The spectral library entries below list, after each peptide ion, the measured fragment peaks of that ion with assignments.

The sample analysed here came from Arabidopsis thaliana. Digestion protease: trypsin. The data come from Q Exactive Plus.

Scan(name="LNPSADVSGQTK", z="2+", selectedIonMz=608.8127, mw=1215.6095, data=[
    (84.045, 6.6, "imm Q-NH3"),
    (84.081, 27.4, "imm K-NH3"),
    (86.097, 84.7, "imm L/I"),
    (87.056, 6.9, "imm N"),
    (101.071, 6.5, "imm Q"),
    (102.055, 5.1),
    (110.071, 7.3),
    (116.071, 5.7),
    (129.102, 37.8, "y1-H2O"),
    (130.065, 7.3),
    (130.086, 16.5, "y1-NH3"),
    (136.076, 7.5),
    (141.102, 5.0),
    (147.113, 30.1, "y1"),
    (157.097, 19.9, "internal-PS-CO"),
    (159.091, 5.6),
    (161.092, 13.9),
    (166.061, 5.7),
    (167.056, 8.0),
    (167.081, 5.5, "internal-PS-H2O"),
    (175.119, 5.8),
    (183.112, 37.2),
    (185.092, 29.2, "internal-PS"),
    (189.087, 8.1),
    (200.139, 11.5, "a2"),
    (211.107, 28.3, "b2-NH3"),
    (225.042, 18.3),
    (225.098, 22.4),
    (228.097, 9.5),
    (228.134, 51.7, "b2"),
    (238.119, 10.3, "internal-PSA-H2O"),
    (239.094, 16.0),
    (244.165, 5.6),
    (248.160, 18.3, "y2"),
    (251.150, 10.0),
    (256.130, 5.9, "internal-PSA"),
    (299.060, 6.1),
    (371.157, 19.1, "internal-PSAD"),
    (373.174, 5.0, "internal-SADV"),
    (377.184, 6.0),
    (398.210, 5.0),
    (433.239, 12.8, "y4"),
    (452.216, 5.4),
    (495.247, 92.1, "y10++"),
    (520.272, 33.8, "y5"),
    (535.237, 6.8),
    (543.692, 5.5),
    (552.268, 5.8, "y11++"),
    (565.282, 5.3),
    (619.339, 18.5, "y6"),
    (724.315, 4.9),
    (734.368, 30.2, "y7"),
    (741.369, 9.0),
    (742.344, 5.7),
    (805.403, 54.0, "y8"),
    (838.257, 5.1),
    (870.377, 5.0),
    (874.419, 5.6, "y9-H2O"),
    (892.435, 53.3, "y9"),
    (893.427, 20.7),
    (967.472, 8.9),
    (971.474, 7.3, "y10-H2O"),
    (989.488, 100.0, "y10"),
    (992.510, 7.5)
])
Confidence: near certain

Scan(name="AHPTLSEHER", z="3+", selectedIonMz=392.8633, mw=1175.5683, data=[
    (83.061, 2.0),
    (84.045, 4.5, "imm E-H2O"),
    (84.082, 7.7),
    (86.097, 12.3, "imm L/I"),
    (102.056, 6.6, "imm E"),
    (110.072, 42.1, "imm H"),
    (112.087, 1.6, "imm R-NH3"),
    (116.071, 2.4),
    (120.081, 4.1),
    (129.103, 11.9),
    (130.087, 2.4),
    (136.087, 21.8),
    (138.067, 1.8),
    (147.113, 2.8),
    (148.087, 2.2),
    (149.024, 8.7),
    (153.102, 1.5),
    (164.082, 7.0),
    (166.062, 30.7),
    (167.034, 1.9),
    (171.113, 30.7, "internal-PT-CO"),
    (175.119, 16.2, "y1"),
    (181.097, 11.5, "internal-PT-H2O"),
    (181.109, 42.5, "a2"),
    (187.145, 7.7, "internal-TL-CO"),
    (192.077, 48.3),
    (197.129, 1.6, "internal-TL-H2O"),
    (199.108, 22.9, "internal-PT"),
    (209.104, 100.0, "b2"),
    (215.140, 2.1, "internal-TL"),
    (221.115, 5.5, "y3++"),
    (235.120, 3.1, "internal-HP"),
    (267.110, 2.2, "internal-EH"),
    (276.631, 1.6, "y4-H2O++"),
    (294.181, 6.5, "internal-PTL-H2O"),
    (304.162, 7.3, "y2"),
    (312.193, 1.9, "internal-PTL"),
    (329.152, 2.9, "y5++"),
    (385.694, 4.9, "y6++"),
    (399.221, 1.6),
    (407.203, 1.6, "b4"),
    (424.195, 2.0, "y3-NH3"),
    (427.212, 1.4, "y7-H2O++"),
    (432.206, 2.0),
    (436.216, 6.1, "y7++"),
    (441.221, 19.3, "y3"),
    (475.741, 3.1, "y8-H2O++"),
    (484.744, 21.0, "y8++"),
    (510.268, 4.5),
    (516.277, 1.8),
    (570.264, 9.0, "y4"),
    (572.304, 1.4),
    (639.285, 2.1, "y5-H2O"),
    (640.274, 1.9, "y5-NH3"),
    (657.297, 37.9, "y5"),
    (752.368, 1.8, "y6-H2O"),
    (753.357, 2.7, "y6-NH3"),
    (770.381, 42.7, "y6"),
    (827.394, 1.8),
    (837.389, 1.4),
    (853.417, 4.6, "y7-H2O"),
    (854.408, 2.6, "y7-NH3"),
    (871.429, 43.0, "y7"),
    (881.412, 4.5)
])
Confidence: near certain